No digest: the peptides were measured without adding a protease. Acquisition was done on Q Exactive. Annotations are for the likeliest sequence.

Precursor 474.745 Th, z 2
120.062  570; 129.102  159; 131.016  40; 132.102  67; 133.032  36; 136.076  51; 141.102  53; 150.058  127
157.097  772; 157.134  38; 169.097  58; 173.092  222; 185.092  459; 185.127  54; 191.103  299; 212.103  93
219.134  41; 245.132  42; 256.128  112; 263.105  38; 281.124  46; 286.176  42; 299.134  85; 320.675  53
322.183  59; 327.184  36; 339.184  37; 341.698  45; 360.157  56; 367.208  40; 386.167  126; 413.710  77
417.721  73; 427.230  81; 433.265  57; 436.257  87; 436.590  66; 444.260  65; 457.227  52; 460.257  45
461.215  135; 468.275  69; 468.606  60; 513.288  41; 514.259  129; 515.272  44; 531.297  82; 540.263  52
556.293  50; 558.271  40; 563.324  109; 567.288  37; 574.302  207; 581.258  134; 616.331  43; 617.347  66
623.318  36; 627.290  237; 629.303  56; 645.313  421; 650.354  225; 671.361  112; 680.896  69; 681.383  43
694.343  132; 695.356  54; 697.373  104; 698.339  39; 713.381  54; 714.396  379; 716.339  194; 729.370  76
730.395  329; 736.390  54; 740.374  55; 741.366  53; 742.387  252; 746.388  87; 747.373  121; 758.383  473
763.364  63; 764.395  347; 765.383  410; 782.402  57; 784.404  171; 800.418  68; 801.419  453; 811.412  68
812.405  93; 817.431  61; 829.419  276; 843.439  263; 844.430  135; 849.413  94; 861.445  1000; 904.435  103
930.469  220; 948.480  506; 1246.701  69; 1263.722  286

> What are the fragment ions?
861.445 (y8) | 157.097 (a2) | 948.480 (parent) | 758.383 (b7) | 185.092 (b2) | 764.395 (y7) | 730.395 (a7) | 191.103 (y2) | 829.419 (b8) | 843.439 (y8-H2O) | 627.290 (b6-H2O) | 650.354 (y6) | 173.092 (y2-H2O) | 844.430 (y8-NH3) | 461.215 (internal-NSKM) | 514.259 (b5) | 386.167 (b4) | 747.373 (y7-NH3) | 563.324 (y5) | 212.103 (internal-PN) | 812.405 (b8-NH3) | 746.388 (y7-H2O) | 299.134 (b3) | 427.230 (internal-PNSK) | 811.412 (b8-H2O) | 444.260 (internal-KMLA) | 740.374 (b7-H2O) | 185.127 (internal-LA) | 741.366 (b7-NH3) | 281.124 (b3-H2O) | 460.257 (internal-SKML) | 245.132 (internal-ML) | 286.176 (y3-H2O) | 558.271 (internal-PNSKM) | 157.134 (internal-LA-CO)

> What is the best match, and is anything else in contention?
SPNSKMLAT, near certain, 99%
Further peaks fit a co-eluting peptide: SPAIKDSTM, charge 2, m/z 475.24; its peaks: 150.058 (y1) | 256.128 (b3) | 581.258 (y5) | 694.343 (y6) | 765.383 (y7) | 800.418 (b8)